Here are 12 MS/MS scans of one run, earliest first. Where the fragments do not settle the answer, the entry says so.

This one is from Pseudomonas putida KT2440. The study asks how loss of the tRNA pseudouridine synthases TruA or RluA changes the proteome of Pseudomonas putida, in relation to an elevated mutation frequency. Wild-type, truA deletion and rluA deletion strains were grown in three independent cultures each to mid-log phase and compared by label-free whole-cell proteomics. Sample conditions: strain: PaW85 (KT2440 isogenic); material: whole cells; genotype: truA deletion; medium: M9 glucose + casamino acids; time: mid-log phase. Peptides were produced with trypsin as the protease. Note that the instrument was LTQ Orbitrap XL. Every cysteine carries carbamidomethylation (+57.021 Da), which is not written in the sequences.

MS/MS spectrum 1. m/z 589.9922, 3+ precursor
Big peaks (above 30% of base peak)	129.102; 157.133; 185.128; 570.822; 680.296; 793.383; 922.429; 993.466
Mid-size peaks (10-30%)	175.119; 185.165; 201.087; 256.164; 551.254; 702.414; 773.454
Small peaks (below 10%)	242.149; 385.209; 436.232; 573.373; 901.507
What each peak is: 175.119 [y1], 242.149 [b2], 573.373 [y5], 702.414 [y6], 773.454 [y7], 901.507 [y8]
Possible peptides:
1. LQANPAAAQQAETLIAR at M+2	0.90
PTMs: none; Elemental formula: C75H128N24O25; Share of listed intensity explained: 13%

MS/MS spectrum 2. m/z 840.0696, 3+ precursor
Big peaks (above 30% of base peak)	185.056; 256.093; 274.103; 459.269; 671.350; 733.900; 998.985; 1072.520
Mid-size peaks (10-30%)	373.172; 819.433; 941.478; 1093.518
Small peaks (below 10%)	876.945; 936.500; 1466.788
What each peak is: 185.056 [b2-H2O], 256.093 [b3-H2O], 274.103 [b3], 373.172 [b4], 459.269 [y5], 671.350 [y7], 733.900 [y15++], 819.433 [y17++], 876.945 [y18++], 941.478 [y19++], 998.985 [y20++], 1072.520 [y21++], 1466.788 [y15]
Possible peptides:
1. DSAVFDEDGNPDLTAGLKPDGIGGR at M+2	0.90
PTMs: none; Elemental formula: C106H166N30O41; Share of listed intensity explained: 95%

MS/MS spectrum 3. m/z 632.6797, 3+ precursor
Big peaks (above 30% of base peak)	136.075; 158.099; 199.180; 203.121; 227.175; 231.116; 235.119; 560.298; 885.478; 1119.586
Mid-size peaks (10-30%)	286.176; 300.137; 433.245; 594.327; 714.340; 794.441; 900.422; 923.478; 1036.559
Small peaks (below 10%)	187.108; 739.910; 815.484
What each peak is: 187.108 [VS internal], 203.121 [a2], 231.116 [b2], 235.119 [PH internal], 286.176 [VSV internal], 300.137 [b3-H2O], 433.245 [SVVF internal], 560.298 [y10++], 739.910 [y13++], 885.478 [y8], 1119.586 [y10]
Possible peptides:
1. MVSVVFIPHPELTAAQR at M+1	0.90
PTMs: none; Elemental formula: C86H139N23O23S; Share of listed intensity explained: 61%

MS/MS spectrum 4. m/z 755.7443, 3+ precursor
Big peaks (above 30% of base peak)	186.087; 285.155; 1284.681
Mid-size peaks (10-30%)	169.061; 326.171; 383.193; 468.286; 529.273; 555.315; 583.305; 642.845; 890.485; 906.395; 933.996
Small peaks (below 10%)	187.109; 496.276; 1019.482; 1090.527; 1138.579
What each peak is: 169.061 [b2-NH3], 186.087 [b2], 285.155 [b3], 326.171 [PLD internal], 383.193 [PLDG internal], 496.276 [PLDGI internal], 642.845 [y11++], 890.485 [y16++], 933.996 [y17++], 1284.681 [y11]
Possible peptides:
1. GQVLSPLDGIPYTAKDSYLVK at M+1	0.90
PTMs: none; Elemental formula: C104H166N24O32; Share of listed intensity explained: 77%

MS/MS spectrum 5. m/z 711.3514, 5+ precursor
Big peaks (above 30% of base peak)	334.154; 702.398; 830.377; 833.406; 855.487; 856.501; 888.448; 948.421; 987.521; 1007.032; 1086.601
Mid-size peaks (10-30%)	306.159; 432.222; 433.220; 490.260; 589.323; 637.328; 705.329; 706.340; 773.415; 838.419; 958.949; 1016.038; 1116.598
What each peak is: 432.222 [y4], 705.329 [y6], 833.406 [y7], 838.419 [b9], 948.421 [y8]
Possible peptides:
1. VAEPVAEAAPEPEPQADPHAALLAQVDQCLAEGR at M+3	0.55
2. other	0.45

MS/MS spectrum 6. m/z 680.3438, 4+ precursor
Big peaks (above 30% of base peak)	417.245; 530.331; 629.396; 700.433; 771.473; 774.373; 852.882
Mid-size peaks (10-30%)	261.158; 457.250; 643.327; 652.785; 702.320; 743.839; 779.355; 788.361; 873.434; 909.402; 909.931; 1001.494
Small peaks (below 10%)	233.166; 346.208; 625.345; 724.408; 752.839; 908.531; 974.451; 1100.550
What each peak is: 346.208 [y3], 417.245 [y4], 530.331 [y5], 629.396 [y6], 652.785 [b11++], 700.433 [y7], 702.320 [b12++], 743.839 [b13-H2O++], 752.839 [b13++], 771.473 [y8], 779.355 [b14-H2O++], 788.361 [b14++], 852.882 [b15++]
Possible peptides:
1. IGHWSEEEHQAVTAELEAAVIAAQK at M+1	0.90
PTMs: none; Elemental formula: C119H185N33O40; Share of listed intensity explained: 66%

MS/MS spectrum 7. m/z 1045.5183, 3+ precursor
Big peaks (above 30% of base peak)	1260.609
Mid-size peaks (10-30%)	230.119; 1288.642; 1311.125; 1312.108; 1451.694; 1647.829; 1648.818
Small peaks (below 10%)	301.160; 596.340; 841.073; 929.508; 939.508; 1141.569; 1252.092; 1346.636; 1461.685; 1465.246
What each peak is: 596.340 [b6-H2O], 939.508 [y7], 1141.569 [y9], 1252.092 [y21-NH3++], 1260.609 [y21++], 1288.642 [y10], 1311.125 [y22++], 1346.636 [y23++], 1451.694 [y11], 1647.829 [y13]
Possible peptides:
1. LVTQATPQQNGSFNPVYFSDQFVFRDK at M+1	0.90
PTMs: none; Elemental formula: C143H209N37O43; Share of listed intensity explained: 70%

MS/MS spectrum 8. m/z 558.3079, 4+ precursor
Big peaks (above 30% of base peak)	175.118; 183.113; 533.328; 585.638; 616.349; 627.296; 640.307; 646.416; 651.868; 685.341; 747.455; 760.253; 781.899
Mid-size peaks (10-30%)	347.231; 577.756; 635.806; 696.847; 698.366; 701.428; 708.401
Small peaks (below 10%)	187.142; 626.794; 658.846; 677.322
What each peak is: 347.231 [y3], 533.328 [y5], 577.756 [b10-NH3++], 626.794 [b11-H2O++], 627.296 [b11-NH3++], 635.806 [b11++], 646.416 [y6], 685.341 [b12++], 747.455 [y7]
Possible peptides:
1. QKSLEGDFHEVVLTLSVTVK at M+1	0.90
PTMs: none; Elemental formula: C100H165N25O32; Share of listed intensity explained: 40%

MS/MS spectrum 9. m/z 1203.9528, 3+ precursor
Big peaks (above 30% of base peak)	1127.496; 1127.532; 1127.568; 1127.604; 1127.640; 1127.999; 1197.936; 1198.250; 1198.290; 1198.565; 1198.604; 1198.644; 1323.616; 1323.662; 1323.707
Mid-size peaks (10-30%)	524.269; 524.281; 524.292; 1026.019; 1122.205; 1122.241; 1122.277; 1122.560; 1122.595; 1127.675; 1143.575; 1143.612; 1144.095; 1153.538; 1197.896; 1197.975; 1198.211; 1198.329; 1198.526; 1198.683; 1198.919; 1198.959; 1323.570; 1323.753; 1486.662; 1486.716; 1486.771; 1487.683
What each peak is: 524.281 [y4], 1026.019 [y18++], 1143.612 [b20++], 1153.538 [y10], 1197.936 [precursor-NH3+++], 1323.662 [y12], 1486.716 [y13]
Possible peptides:
1. LDPLGLWQRPAPVDLSINHYGLTNADLDTTFR at M+1	0.55
2. other	0.45

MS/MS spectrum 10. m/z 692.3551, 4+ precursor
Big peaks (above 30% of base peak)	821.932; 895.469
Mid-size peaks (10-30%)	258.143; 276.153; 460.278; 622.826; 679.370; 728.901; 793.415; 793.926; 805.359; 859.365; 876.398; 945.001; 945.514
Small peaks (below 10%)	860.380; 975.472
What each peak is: 258.143 [y2-H2O], 276.153 [y2], 460.278 [y4], 622.826 [y11++], 679.370 [y12++], 728.901 [y13++], 793.415 [y14++], 805.359 [b7], 821.932 [y15++], 859.365 [b8-NH3], 876.398 [b8], 895.469 [y16++], 945.001 [y17++], 975.472 [b9]
Possible peptides:
1. NVQGWGYAVFGEVIEGREVVDAIEK at M+2	0.90
PTMs: none; Elemental formula: C125H190N32O39; Share of listed intensity explained: 93%

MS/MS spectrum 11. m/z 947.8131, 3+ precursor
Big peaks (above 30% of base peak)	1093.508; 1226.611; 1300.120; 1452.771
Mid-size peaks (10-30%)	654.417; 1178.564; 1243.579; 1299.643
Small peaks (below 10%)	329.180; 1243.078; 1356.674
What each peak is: 654.417 [b6], 1093.508 [y18++], 1178.564 [y20++], 1243.078 [y21++], 1243.579 [y21++ isotope], 1299.643 [y22++]
Possible peptides:
1. KLLEGIPMSLAEFFSFDEPVREER at M+2	0.60
2. other	0.40

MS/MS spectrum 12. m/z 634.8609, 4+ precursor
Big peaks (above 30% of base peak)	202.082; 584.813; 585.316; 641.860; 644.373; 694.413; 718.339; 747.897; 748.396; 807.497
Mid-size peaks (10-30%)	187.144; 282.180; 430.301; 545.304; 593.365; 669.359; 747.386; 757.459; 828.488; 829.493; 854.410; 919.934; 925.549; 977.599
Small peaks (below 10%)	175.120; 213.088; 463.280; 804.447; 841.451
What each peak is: 187.144 [y3++], 430.301 [y4], 593.365 [y5], 694.413 [y6], 807.497 [y7], 841.451 [b8], 977.599 [y9]
Possible peptides:
1. GLSDVVRNPIYSTGVGLLTYGLLK at M+1	0.90
PTMs: none; Elemental formula: C116H191N29O34; Share of listed intensity explained: 25%